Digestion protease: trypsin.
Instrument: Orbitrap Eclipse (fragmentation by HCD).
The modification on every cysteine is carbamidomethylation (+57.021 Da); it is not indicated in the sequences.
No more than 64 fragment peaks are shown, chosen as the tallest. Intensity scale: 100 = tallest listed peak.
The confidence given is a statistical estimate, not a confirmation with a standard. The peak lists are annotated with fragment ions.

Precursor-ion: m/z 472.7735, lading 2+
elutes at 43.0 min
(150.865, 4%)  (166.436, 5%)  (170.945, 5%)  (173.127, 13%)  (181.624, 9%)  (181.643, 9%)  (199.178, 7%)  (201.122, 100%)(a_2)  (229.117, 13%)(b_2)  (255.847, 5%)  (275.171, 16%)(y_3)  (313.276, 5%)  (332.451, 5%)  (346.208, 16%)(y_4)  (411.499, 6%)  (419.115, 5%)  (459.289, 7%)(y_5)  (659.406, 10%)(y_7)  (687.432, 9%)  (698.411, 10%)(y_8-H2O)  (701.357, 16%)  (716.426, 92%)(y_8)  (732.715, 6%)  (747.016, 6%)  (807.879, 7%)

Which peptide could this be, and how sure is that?
DLGSLIAGAK (prob. 99%)